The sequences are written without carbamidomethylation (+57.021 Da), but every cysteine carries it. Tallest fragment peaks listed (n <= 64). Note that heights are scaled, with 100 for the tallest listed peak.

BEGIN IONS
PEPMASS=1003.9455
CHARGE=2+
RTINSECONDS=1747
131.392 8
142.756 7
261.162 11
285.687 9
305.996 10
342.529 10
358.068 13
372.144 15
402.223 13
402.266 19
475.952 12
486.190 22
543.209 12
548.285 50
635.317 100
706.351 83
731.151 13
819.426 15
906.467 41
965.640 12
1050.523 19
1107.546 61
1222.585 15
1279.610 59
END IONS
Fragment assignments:
548.285: y(5)
635.317: y(6) +S
706.351: y(7) +A
819.426: y(8) +L
906.467: y(9) +S
1050.523: y(11) +GS
1107.546: y(12) +G
1222.585: y(13) +D
1279.610: y(14) +G
372.144: b(3) +[Acetyl]-AEE
486.190: b(5) +GG
543.209: b(6) +G
Putative IDs:
- [Acetyl]-AEEGGGGQGDGGSSLASGSTQR (secure, 99%)
Modified residues: acetylation on the N-terminus; Theoretical neutral mass: 2005.8573 Da; Bond coverage: 12 of 21; Source protein: F-box only protein 28 (FBXO28, Q9NVF7); Residues the ladder does not order: A1-E3, G7-Q8, G12-S13, G18-R22

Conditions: The sample is from Homo sapiens. Note that fragmentation was by HCD.